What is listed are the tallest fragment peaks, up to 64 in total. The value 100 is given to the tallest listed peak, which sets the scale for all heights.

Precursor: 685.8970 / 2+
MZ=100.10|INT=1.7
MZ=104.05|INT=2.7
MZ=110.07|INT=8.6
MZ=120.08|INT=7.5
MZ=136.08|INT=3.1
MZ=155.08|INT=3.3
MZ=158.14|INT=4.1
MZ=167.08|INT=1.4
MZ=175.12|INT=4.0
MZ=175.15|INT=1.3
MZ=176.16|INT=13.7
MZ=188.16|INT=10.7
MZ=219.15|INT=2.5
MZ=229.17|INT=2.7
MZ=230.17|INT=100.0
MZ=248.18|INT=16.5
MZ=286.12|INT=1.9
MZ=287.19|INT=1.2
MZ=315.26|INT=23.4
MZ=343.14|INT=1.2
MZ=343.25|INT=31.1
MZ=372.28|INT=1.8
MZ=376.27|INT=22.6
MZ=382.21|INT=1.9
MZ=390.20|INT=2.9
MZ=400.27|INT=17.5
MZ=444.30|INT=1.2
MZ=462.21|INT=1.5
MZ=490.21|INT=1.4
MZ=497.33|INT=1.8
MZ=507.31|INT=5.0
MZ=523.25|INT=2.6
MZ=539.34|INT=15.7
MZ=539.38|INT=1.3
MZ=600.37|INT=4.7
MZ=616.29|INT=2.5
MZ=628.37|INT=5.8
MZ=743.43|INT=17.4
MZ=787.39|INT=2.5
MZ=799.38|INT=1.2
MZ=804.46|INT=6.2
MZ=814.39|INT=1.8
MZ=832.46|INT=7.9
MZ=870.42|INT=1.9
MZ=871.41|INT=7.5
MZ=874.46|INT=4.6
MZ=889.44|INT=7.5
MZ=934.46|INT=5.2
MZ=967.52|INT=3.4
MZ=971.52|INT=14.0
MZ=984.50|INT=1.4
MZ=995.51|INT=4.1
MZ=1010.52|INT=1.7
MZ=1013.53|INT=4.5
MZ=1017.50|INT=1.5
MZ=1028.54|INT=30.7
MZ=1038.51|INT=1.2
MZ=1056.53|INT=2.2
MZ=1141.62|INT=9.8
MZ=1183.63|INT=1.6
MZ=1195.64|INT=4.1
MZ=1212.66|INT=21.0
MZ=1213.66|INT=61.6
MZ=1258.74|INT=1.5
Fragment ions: 376.27: y(1) +K[+229.1629] | 539.34: y(2) +Y | 743.43: y(4) +GF | 874.46: y(5) +M | 971.52: y(6) +P | 1028.54: y(7) +G | 343.25: b(1) +[+229.1629]-L | 400.27: b(2) +G | 497.33: b(3) +P | 628.37: b(4) +M | 832.46: b(6) +GF | 995.51: b(7) +Y | 315.26: a(1) | 372.28: a(2) | 600.37: a(4) | 804.46: a(6) | 967.52: a(7) | 286.12: int(GPM) | 343.14: int(GPMG) | 104.05: imm M | 120.08: imm F | 136.08: imm Y | 230.17: intact tag
Candidate sequences:
- [+229.1629]-LGPMGFYK[+229.1629] [0.99]
Modifications: a TMT 6/10/11-plex tag on the N-terminus and a TMT 6/10/11-plex tag on K8
Monoisotopic mass: 1369.7834 Da
Precursor mass error: -2.9 ppm
Bonds covered: 6 of 7
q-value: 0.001
Source protein: Mitochondrial dicarboxylate carrier (NEMVEDRAFT_v1g189804, A7SH35)
Location: 260-267
Measured neutral mass: 1369.779 Da
Residues whose order the peaks leave open: G5-F6

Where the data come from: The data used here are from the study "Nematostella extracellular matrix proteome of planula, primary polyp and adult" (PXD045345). The specimen is from Nematostella vectensis. The proteins underwent trypsin digestion. The measurements were made on Q Exactive.